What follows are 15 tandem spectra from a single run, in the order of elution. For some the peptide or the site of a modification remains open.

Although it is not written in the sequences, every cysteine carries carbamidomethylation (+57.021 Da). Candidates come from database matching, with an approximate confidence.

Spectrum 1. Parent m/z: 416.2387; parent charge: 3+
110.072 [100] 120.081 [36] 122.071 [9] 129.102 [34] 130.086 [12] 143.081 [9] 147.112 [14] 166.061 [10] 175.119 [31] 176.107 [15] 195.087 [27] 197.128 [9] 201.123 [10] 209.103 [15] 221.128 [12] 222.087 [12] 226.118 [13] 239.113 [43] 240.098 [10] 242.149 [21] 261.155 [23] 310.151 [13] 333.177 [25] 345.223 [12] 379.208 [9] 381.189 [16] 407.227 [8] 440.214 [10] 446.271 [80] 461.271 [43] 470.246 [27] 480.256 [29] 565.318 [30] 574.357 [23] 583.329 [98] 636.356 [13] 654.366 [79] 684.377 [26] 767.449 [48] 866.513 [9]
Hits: {"THAAVIAHTVAR": "99%"}
Annotation:
110.072 [100][immonium H] 120.081 [36][none] 122.071 [9][none] 129.102 [34][none] 130.086 [12][none] 143.081 [9][int. AA] 147.112 [14][none] 166.061 [10][none] 175.119 [31][y1] 176.107 [15][none] 195.087 [27][none] 197.128 [9][none] 201.123 [10][int. TV] 209.103 [15][int. HA] 221.128 [12][none] 222.087 [12][none] 226.118 [13][none] 239.113 [43][b2] 240.098 [10][none] 242.149 [21][int. AAV] 261.155 [23][none] 310.151 [13][b3] 333.177 [25][none] 345.223 [12][y3] 379.208 [9][int. HAAV] 381.189 [16][b4] 407.227 [8][none] 440.214 [10][none] 446.271 [80][y4] 461.271 [43][none] 470.246 [27][none] 480.256 [29][b5] 565.318 [30][y5-18] 574.357 [23][none] 583.329 [98][y5] 636.356 [13][y6-18] 654.366 [79][y6] 684.377 [26][none] 767.449 [48][y7] 866.513 [9][y8]

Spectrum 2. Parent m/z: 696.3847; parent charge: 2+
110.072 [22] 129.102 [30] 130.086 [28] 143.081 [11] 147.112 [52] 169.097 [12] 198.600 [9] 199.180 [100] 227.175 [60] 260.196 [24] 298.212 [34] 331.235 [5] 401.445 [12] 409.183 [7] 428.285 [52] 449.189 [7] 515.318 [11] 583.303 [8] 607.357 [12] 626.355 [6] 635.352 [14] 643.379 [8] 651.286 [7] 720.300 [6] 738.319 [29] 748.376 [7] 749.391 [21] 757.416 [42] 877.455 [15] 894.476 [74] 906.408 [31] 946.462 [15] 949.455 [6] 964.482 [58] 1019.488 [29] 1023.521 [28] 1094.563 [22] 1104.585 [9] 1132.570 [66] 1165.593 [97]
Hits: {"LIAAEHNQSPAIK": "99%"}
Annotation:
110.072 [22][immonium H] 129.102 [30][y1-18] 130.086 [28][y1-17] 143.081 [11][int. AA] 147.112 [52][y1] 169.097 [12][int. PA] 198.600 [9][none] 199.180 [100][a2] 227.175 [60][b2] 260.196 [24][y2] 298.212 [34][b3] 331.235 [5][y3] 401.445 [12][none] 409.183 [7][int. AAEH] 428.285 [52][y4] 449.189 [7][none] 515.318 [11][y5] 583.303 [8][y11(2+)] 607.357 [12][a6] 626.355 [6][y6-17] 635.352 [14][b6] 643.379 [8][y6] 651.286 [7][none] 720.300 [6][none] 738.319 [29][none] 748.376 [7][none] 749.391 [21][b7] 757.416 [42][y7] 877.455 [15][b8] 894.476 [74][y8] 906.408 [31][none] 946.462 [15][b9-18] 949.455 [6][none] 964.482 [58][b9] 1019.488 [29][none] 1023.521 [28][y9] 1094.563 [22][y10] 1104.585 [9][none] 1132.570 [66][b11] 1165.593 [97][y11]

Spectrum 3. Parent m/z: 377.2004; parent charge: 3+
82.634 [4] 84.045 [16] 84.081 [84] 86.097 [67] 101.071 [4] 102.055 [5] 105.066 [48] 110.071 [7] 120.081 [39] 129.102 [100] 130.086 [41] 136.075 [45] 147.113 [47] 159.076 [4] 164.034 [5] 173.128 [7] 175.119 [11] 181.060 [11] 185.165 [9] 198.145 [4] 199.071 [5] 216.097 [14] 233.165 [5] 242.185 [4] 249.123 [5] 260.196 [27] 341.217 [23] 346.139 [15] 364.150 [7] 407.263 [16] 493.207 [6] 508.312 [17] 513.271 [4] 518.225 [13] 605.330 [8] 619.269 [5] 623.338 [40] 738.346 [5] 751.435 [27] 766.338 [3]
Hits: {"SQYKDTFLK": "99%"}
Annotation:
82.634 [4][none] 84.045 [16][immonium Q-17] 84.081 [84][immonium K-17] 86.097 [67][immonium L/I] 101.071 [4][immonium Q] 102.055 [5][none] 105.066 [48][none] 110.071 [7][none] 120.081 [39][immonium F] 129.102 [100][y1-18] 130.086 [41][y1-17] 136.075 [45][immonium Y] 147.113 [47][y1] 159.076 [4][none] 164.034 [5][none] 173.128 [7][none] 175.119 [11][none] 181.060 [11][none] 185.165 [9][none] 198.145 [4][none] 199.071 [5][b2-17] 216.097 [14][b2] 233.165 [5][none] 242.185 [4][y2-18] 249.123 [5][int. TF] 260.196 [27][y2] 341.217 [23][none] 346.139 [15][int. DTF-18] 364.150 [7][int. DTF] 407.263 [16][y3] 493.207 [6][none] 508.312 [17][y4] 513.271 [4][y8-17(2+)] 518.225 [13][none] 605.330 [8][y5-18] 619.269 [5][none] 623.338 [40][y5] 738.346 [5][none] 751.435 [27][y6] 766.338 [3][none]

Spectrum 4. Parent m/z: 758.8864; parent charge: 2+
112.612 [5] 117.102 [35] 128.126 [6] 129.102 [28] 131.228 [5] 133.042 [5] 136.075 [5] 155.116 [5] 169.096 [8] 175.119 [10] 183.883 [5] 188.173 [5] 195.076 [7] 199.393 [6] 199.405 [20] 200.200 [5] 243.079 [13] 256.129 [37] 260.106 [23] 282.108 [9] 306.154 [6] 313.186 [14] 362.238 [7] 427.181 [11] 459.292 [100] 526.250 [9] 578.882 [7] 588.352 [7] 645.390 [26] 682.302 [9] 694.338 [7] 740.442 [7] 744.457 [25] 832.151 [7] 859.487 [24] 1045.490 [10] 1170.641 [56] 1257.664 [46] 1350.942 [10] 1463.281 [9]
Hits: {"VCSPDVDVSVPSKK": "99%"}
Annotation:
112.612 [5][none] 117.102 [35][none] 128.126 [6][none] 129.102 [28][y1-18] 131.228 [5][none] 133.042 [5][immonium C(cam)] 136.075 [5][none] 155.116 [5][none] 169.096 [8][none] 175.119 [10][none] 183.883 [5][none] 188.173 [5][none] 195.076 [7][none] 199.393 [6][none] 199.405 [20][none] 200.200 [5][none] 243.079 [13][none] 256.129 [37][none] 260.106 [23][b2] 282.108 [9][none] 306.154 [6][none] 313.186 [14][int. PSK] 362.238 [7][y3] 427.181 [11][int. PDVD] 459.292 [100][y4] 526.250 [9][int. PDVDV] 578.882 [7][none] 588.352 [7][none] 645.390 [26][y6] 682.302 [9][none] 694.338 [7][none] 740.442 [7][none] 744.457 [25][y7] 832.151 [7][none] 859.487 [24][y8] 1045.490 [10][none] 1170.641 [56][y11] 1257.664 [46][y12] 1350.942 [10][none] 1463.281 [9][none]

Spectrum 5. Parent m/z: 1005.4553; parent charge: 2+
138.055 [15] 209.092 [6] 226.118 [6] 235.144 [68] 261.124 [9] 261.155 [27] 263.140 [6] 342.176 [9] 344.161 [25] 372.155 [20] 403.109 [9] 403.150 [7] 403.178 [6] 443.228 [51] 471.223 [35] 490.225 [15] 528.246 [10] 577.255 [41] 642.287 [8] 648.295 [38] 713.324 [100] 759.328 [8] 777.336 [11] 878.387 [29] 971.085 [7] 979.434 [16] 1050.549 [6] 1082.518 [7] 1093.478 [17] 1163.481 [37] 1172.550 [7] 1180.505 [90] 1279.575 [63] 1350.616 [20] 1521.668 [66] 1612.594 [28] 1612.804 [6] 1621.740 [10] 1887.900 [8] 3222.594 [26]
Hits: {"EPYVGNAVSNTTEASNDNK": "99%"}
Annotation:
138.055 [15][none] 209.092 [6][b2-18] 226.118 [6][none] 235.144 [68][int. YV-28] 261.124 [9][int. PY] 261.155 [27][y2] 263.140 [6][int. YV] 342.176 [9][int. VGNA] 344.161 [25][none] 372.155 [20][b3-18] 403.109 [9][none] 403.150 [7][none] 403.178 [6][none] 443.228 [51][none] 471.223 [35][b4-18] 490.225 [15][y4] 528.246 [10][b5-18] 577.255 [41][y5] 642.287 [8][b6-18] 648.295 [38][y6] 713.324 [100][b7-18] 759.328 [8][y7-18] 777.336 [11][y7] 878.387 [29][y8] 971.085 [7][none] 979.434 [16][y9] 1050.549 [6][none] 1082.518 [7][none] 1093.478 [17][y10] 1163.481 [37][y11-17] 1172.550 [7][none] 1180.505 [90][y11] 1279.575 [63][y12] 1350.616 [20][y13] 1521.668 [66][y15] 1612.594 [28][none] 1612.804 [6][none] 1621.740 [10][none] 1887.900 [8][none] 3222.594 [26][none]

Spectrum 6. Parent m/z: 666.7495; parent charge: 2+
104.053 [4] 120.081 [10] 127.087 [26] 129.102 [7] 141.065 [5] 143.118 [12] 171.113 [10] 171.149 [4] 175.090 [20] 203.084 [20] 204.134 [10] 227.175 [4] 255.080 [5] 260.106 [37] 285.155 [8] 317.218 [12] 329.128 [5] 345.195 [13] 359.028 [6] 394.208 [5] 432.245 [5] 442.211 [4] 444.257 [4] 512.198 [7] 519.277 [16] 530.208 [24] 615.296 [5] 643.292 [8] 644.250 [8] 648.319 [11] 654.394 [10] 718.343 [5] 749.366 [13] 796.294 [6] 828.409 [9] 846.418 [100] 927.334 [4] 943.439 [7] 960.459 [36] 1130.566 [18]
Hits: {"EEFMDGCMADK": "60%"}
Annotation:
104.053 [4][immonium M] 120.081 [10][immonium F] 127.087 [26][none] 129.102 [7][y1-18] 141.065 [5][none] 143.118 [12][none] 171.113 [10][none] 171.149 [4][none] 175.090 [20][none] 203.084 [20][none] 204.134 [10][none] 227.175 [4][none] 255.080 [5][none] 260.106 [37][none] 285.155 [8][none] 317.218 [12][none] 329.128 [5][none] 345.195 [13][none] 359.028 [6][none] 394.208 [5][none] 432.245 [5][none] 442.211 [4][none] 444.257 [4][none] 512.198 [7][none] 519.277 [16][none] 530.208 [24][none] 615.296 [5][none] 643.292 [8][none] 644.250 [8][none] 648.319 [11][none] 654.394 [10][none] 718.343 [5][none] 749.366 [13][none] 796.294 [6][y7] 828.409 [9][none] 846.418 [100][none] 927.334 [4][y8] 943.439 [7][none] 960.459 [36][none] 1130.566 [18][none]
Probably mixed in: AMGLNPTESDIGK (2+, m/z 666.83): 203.08 b2; 204.13 y2; 260.11 b3; 317.22 y3; 432.25 y4; 519.28 y5; 648.32 y6; 749.37 y7; 846.42 y8; 960.46 y9; 1130.57 y11

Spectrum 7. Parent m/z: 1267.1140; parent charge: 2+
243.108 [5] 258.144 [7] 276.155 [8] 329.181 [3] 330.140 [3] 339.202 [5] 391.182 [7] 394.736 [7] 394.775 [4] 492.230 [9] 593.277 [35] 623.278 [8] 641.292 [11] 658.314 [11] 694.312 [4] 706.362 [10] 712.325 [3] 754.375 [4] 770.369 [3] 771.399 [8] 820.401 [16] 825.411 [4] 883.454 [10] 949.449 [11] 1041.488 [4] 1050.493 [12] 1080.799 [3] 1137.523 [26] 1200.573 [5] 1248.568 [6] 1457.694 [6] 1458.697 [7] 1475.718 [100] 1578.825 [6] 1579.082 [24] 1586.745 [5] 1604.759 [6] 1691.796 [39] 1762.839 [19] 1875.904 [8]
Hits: {"ISNQTNLASEPLQSTENITTDEK": "99%"}
Annotation:
243.108 [5][int. NQ] 258.144 [7][y2-18] 276.155 [8][y2] 329.181 [3][int. TNL] 330.140 [3][int. SNQ] 339.202 [5][int. PLQ] 391.182 [7][y3] 394.736 [7][none] 394.775 [4][none] 492.230 [9][y4] 593.277 [35][y5] 623.278 [8][none] 641.292 [11][b6-17] 658.314 [11][b6] 694.312 [4][none] 706.362 [10][y6] 712.325 [3][none] 754.375 [4][b7-17] 770.369 [3][none] 771.399 [8][b7] 820.401 [16][y7] 825.411 [4][b8-17] 883.454 [10][none] 949.449 [11][y8] 1041.488 [4][b10-17] 1050.493 [12][y9] 1080.799 [3][none] 1137.523 [26][y10] 1200.573 [5][none] 1248.568 [6][y11-17] 1457.694 [6][none] 1458.697 [7][y13-17] 1475.718 [100][y13] 1578.825 [6][none] 1579.082 [24][none] 1586.745 [5][y14-18] 1604.759 [6][y14] 1691.796 [39][y15] 1762.839 [19][y16] 1875.904 [8][y17]

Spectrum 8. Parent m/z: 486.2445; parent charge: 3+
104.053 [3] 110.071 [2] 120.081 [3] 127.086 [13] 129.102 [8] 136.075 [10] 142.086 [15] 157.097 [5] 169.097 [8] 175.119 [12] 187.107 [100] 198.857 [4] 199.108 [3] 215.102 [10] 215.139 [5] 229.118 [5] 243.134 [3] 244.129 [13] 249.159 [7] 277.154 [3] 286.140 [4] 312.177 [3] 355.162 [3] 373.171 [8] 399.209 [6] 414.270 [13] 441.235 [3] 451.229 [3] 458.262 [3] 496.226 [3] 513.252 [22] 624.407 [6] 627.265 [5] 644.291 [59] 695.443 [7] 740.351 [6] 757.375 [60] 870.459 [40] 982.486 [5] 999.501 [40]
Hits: {"DVSGVELLMNSHR": "99%"}
Annotation:
104.053 [3][immonium M] 110.071 [2][immonium H] 120.081 [3][none] 127.086 [13][none] 129.102 [8][int. GV-28] 136.075 [10][none] 142.086 [15][none] 157.097 [5][int. GV] 169.097 [8][none] 175.119 [12][y1] 187.107 [100][a2] 198.857 [4][none] 199.108 [3][none] 215.102 [10][b2] 215.139 [5][int. EL-28] 229.118 [5][int. VE] 243.134 [3][int. EL] 244.129 [13][int. VSG] 249.159 [7][none] 277.154 [3][none] 286.140 [4][int. GVE] 312.177 [3][y2] 355.162 [3][none] 373.171 [8][int. SGVE] 399.209 [6][y3] 414.270 [13][none] 441.235 [3][none] 451.229 [3][none] 458.262 [3][none] 496.226 [3][y4-17] 513.252 [22][y4] 624.407 [6][none] 627.265 [5][y5-17] 644.291 [59][y5] 695.443 [7][none] 740.351 [6][y6-17] 757.375 [60][y6] 870.459 [40][y7] 982.486 [5][none] 999.501 [40][y8]

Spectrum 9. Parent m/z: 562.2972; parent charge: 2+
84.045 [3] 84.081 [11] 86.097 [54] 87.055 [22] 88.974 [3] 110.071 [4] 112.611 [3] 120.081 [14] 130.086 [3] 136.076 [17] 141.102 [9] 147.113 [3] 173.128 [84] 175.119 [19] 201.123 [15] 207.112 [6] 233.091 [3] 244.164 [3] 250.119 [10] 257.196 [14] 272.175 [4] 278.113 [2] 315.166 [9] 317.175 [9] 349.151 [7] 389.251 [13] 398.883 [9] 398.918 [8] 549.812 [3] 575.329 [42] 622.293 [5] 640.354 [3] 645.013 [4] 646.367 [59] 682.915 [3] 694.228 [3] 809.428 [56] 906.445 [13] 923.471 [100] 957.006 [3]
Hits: {"SLNYAWTIR": "99%"}
Annotation:
84.045 [3][none] 84.081 [11][none] 86.097 [54][immonium L/I] 87.055 [22][immonium N] 88.974 [3][none] 110.071 [4][none] 112.611 [3][none] 120.081 [14][none] 130.086 [3][none] 136.076 [17][immonium Y] 141.102 [9][none] 147.113 [3][none] 173.128 [84][a2] 175.119 [19][y1] 201.123 [15][b2] 207.112 [6][none] 233.091 [3][none] 244.164 [3][none] 250.119 [10][int. NY-28] 257.196 [14][none] 272.175 [4][none] 278.113 [2][int. NY] 315.166 [9][b3] 317.175 [9][none] 349.151 [7][int. NYA] 389.251 [13][y3] 398.883 [9][none] 398.918 [8][none] 549.812 [3][none] 575.329 [42][y4] 622.293 [5][none] 640.354 [3][none] 645.013 [4][none] 646.367 [59][y5] 682.915 [3][none] 694.228 [3][none] 809.428 [56][y6] 906.445 [13][y7-17] 923.471 [100][y7] 957.006 [3][none]

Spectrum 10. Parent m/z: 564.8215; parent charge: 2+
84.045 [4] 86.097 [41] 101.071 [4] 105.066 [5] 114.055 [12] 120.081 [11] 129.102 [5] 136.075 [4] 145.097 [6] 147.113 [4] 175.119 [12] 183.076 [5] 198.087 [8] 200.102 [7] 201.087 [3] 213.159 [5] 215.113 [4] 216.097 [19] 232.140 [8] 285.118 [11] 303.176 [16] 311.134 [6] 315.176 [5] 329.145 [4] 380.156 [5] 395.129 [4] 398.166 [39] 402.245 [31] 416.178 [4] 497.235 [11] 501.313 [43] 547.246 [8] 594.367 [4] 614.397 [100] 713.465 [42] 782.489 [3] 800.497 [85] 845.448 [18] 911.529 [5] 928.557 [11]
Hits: {"[Acetyl]-ASQSVLVVAGR": "99%"}
Annotation:
84.045 [4][immonium Q-17] 86.097 [41][immonium L/I] 101.071 [4][immonium Q] 105.066 [5][none] 114.055 [12][b1] 120.081 [11][none] 129.102 [5][none] 136.075 [4][none] 145.097 [6][none] 147.113 [4][none] 175.119 [12][y1] 183.076 [5][b2-18] 198.087 [8][int. SQ-18] 200.102 [7][none] 201.087 [3][b2] 213.159 [5][int. VL] 215.113 [4][y2-17] 216.097 [19][int. SQ] 232.140 [8][y2] 285.118 [11][none] 303.176 [16][y3] 311.134 [6][b3-18] 315.176 [5][none] 329.145 [4][b3] 380.156 [5][none] 395.129 [4][none] 398.166 [39][b4-18] 402.245 [31][y4] 416.178 [4][b4] 497.235 [11][b5-18] 501.313 [43][y5] 547.246 [8][none] 594.367 [4][none] 614.397 [100][y6] 713.465 [42][y7] 782.489 [3][y8-18] 800.497 [85][y8] 845.448 [18][none] 911.529 [5][y9-17] 928.557 [11][y9]

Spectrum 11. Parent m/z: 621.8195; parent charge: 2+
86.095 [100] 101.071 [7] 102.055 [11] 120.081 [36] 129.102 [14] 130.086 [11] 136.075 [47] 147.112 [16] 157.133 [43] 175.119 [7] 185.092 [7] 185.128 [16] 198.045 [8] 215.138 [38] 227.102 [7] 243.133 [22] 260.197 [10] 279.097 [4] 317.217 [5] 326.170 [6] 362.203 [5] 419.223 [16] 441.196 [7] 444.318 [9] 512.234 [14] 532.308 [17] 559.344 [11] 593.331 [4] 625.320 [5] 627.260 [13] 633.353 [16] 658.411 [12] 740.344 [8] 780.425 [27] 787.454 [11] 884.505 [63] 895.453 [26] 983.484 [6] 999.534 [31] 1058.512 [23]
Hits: {"ALYDFTLGSQK": "99%"}
Annotation:
86.095 [100][immonium L/I] 101.071 [7][immonium Q] 102.055 [11][none] 120.081 [36][immonium F] 129.102 [14][y1-18] 130.086 [11][y1-17] 136.075 [47][immonium Y] 147.112 [16][y1] 157.133 [43][a2] 175.119 [7][none] 185.092 [7][none] 185.128 [16][b2] 198.045 [8][none] 215.138 [38][int. TL] 227.102 [7][none] 243.133 [22][none] 260.197 [10][none] 279.097 [4][int. YD] 317.217 [5][none] 326.170 [6][none] 362.203 [5][y3] 419.223 [16][y4] 441.196 [7][none] 444.318 [9][none] 512.234 [14][none] 532.308 [17][y5] 559.344 [11][none] 593.331 [4][none] 625.320 [5][none] 627.260 [13][none] 633.353 [16][y6] 658.411 [12][none] 740.344 [8][none] 780.425 [27][y7] 787.454 [11][none] 884.505 [63][none] 895.453 [26][y8] 983.484 [6][none] 999.534 [31][none] 1058.512 [23][y9]
Probably mixed in: LEDPEVDAILK (2+, m/z 621.33): 243.13 b2; 260.20 y2; 444.32 y4; 559.34 y5; 658.41 y6; 787.45 y7; 884.51 y8; 999.53 y9

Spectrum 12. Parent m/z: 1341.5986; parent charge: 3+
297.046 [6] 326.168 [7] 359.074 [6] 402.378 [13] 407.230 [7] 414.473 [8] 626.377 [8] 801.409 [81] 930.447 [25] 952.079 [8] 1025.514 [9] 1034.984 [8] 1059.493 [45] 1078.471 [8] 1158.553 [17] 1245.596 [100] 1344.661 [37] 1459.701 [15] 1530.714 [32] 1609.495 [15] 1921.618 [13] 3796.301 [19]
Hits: {"[Gln->pyro-Glu]-QLTVEKVEDESM[Oxidation]VEQQDGDM[Oxidation]SVADVSVEEPEESIAR": "90%"}
Annotation:
297.046 [6][none] 326.168 [7][b3] 359.074 [6][none] 402.378 [13][none] 407.230 [7][b4-18] 414.473 [8][none] 626.377 [8][none] 801.409 [81][y7] 930.447 [25][y8] 952.079 [8][none] 1025.514 [9][b9] 1034.984 [8][none] 1059.493 [45][y9] 1078.471 [8][none] 1158.553 [17][y10] 1245.596 [100][y11] 1344.661 [37][y12] 1459.701 [15][y13] 1530.714 [32][y14] 1609.495 [15][none] 1921.618 [13][none] 3796.301 [19][none]

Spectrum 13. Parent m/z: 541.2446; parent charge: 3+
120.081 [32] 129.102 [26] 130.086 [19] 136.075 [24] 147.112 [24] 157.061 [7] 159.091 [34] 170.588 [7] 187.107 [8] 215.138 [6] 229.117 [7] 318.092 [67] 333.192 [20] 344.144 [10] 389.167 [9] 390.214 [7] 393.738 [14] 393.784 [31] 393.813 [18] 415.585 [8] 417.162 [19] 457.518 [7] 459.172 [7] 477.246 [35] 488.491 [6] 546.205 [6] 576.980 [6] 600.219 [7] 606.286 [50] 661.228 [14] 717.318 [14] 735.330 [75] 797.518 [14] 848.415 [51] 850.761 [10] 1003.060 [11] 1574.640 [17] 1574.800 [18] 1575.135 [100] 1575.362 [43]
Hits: {"SDDVEDILEESGWK": "99%"}
Annotation:
120.081 [32][none] 129.102 [26][y1-18] 130.086 [19][y1-17] 136.075 [24][none] 147.112 [24][y1] 157.061 [7][none] 159.091 [34][immonium W] 170.588 [7][none] 187.107 [8][none] 215.138 [6][none] 229.117 [7][int. VE] 318.092 [67][b3] 333.192 [20][y2] 344.144 [10][int. DVE] 389.167 [9][a4] 390.214 [7][y3] 393.738 [14][none] 393.784 [31][none] 393.813 [18][none] 415.585 [8][none] 417.162 [19][b4] 457.518 [7][none] 459.172 [7][int. DDVE] 477.246 [35][y4] 488.491 [6][none] 546.205 [6][b5] 576.980 [6][none] 600.219 [7][none] 606.286 [50][y5] 661.228 [14][b6] 717.318 [14][y6-18] 735.330 [75][y6] 797.518 [14][none] 848.415 [51][y7] 850.761 [10][none] 1003.060 [11][none] 1574.640 [17][none] 1574.800 [18][none] 1575.135 [100][none] 1575.362 [43][none]

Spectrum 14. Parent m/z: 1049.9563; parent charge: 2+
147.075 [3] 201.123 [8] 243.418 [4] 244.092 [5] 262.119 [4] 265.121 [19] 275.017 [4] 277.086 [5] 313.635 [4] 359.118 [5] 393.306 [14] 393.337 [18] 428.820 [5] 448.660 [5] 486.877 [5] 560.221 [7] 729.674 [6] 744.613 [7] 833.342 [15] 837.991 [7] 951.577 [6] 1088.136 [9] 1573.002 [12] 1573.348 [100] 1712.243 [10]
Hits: {"NEDAAANFLLSESLDDEM[Oxidation]V": "60%"}
Annotation:
147.075 [3][none] 201.123 [8][y2-64] 243.418 [4][none] 244.092 [5][b2] 262.119 [4][none] 265.121 [19][y2] 275.017 [4][none] 277.086 [5][none] 313.635 [4][none] 359.118 [5][b3] 393.306 [14][none] 393.337 [18][none] 428.820 [5][none] 448.660 [5][none] 486.877 [5][none] 560.221 [7][y5-64] 729.674 [6][none] 744.613 [7][none] 833.342 [15][b8] 837.991 [7][none] 951.577 [6][none] 1088.136 [9][none] 1573.002 [12][none] 1573.348 [100][none] 1712.243 [10][none]

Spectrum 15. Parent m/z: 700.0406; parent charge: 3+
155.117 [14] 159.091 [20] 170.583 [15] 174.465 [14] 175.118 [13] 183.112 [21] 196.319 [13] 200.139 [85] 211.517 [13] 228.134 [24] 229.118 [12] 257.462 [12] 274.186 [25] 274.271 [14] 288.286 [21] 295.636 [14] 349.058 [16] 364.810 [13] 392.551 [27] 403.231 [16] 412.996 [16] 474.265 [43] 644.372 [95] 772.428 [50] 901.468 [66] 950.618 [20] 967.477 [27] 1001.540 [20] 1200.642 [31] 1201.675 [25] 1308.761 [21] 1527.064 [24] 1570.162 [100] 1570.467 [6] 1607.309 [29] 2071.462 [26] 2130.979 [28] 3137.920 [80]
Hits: {"NISGENVALSLVEQGLAEVR": "90%"}
Annotation:
155.117 [14][none] 159.091 [20][none] 170.583 [15][none] 174.465 [14][none] 175.118 [13][y1] 183.112 [21][none] 196.319 [13][none] 200.139 [85][a2] 211.517 [13][none] 228.134 [24][b2] 229.118 [12][int. VE] 257.462 [12][none] 274.186 [25][y2] 274.271 [14][none] 288.286 [21][none] 295.636 [14][none] 349.058 [16][none] 364.810 [13][none] 392.551 [27][none] 403.231 [16][y3] 412.996 [16][none] 474.265 [43][y4] 644.372 [95][y6] 772.428 [50][y7] 901.468 [66][y8] 950.618 [20][none] 967.477 [27][b10-18] 1001.540 [20][none] 1200.642 [31][none] 1201.675 [25][none] 1308.761 [21][none] 1527.064 [24][none] 1570.162 [100][none] 1570.467 [6][none] 1607.309 [29][none] 2071.462 [26][none] 2130.979 [28][none] 3137.920 [80][none]

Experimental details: The origin of the sample is Schistosoma mansoni. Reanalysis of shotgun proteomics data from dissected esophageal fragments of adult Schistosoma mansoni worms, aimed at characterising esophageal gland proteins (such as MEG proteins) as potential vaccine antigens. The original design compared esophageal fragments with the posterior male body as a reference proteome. Sample details: material: esophageal fragment of adult worm; time: adult, 45 days after mouse infection. Enzyme: trypsin. The instrument in this experiment was Q Exactive HF.